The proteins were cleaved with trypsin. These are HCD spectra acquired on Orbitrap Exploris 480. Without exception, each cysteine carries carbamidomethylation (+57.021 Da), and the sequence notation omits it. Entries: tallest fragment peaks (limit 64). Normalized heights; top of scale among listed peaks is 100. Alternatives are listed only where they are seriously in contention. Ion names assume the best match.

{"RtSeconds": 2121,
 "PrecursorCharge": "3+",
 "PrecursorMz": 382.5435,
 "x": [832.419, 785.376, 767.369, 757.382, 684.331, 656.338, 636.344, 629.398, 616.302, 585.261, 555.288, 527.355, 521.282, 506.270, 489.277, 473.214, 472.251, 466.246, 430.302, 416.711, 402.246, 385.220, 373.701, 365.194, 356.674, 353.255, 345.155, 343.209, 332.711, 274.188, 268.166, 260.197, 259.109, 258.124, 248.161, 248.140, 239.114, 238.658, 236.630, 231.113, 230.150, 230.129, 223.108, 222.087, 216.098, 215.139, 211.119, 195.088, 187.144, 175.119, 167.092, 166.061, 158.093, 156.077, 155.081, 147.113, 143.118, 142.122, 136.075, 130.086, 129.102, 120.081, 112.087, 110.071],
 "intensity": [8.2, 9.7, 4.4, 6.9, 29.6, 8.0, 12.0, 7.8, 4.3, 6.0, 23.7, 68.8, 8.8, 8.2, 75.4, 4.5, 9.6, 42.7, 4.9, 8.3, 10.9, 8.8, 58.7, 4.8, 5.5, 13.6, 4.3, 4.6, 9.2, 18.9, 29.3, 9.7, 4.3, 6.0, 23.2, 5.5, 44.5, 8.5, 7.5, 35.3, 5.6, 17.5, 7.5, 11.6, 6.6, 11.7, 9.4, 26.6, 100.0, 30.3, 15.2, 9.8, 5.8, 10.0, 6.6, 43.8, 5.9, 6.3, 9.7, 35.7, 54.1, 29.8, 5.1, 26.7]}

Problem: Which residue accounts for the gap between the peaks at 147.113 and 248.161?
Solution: Spacing 101.048 -> threonine (T), residue mass 101.048.

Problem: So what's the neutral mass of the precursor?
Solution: 1144.609 Da; that is (m/z − 1.00728) times 3.

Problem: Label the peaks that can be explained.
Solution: a2 187.144; y1-H2O 129.102; y1 147.113; y8^2 466.246; y1-NH3 130.086; y2 248.161; b2 215.139; y7^2 416.711; y7 832.419; y2-H2O 230.150; Imm-R-NH3 112.087; int(VSR) 343.209

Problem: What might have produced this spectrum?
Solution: TIVSRPDETK
Confidence: very high, 99%
Next best: -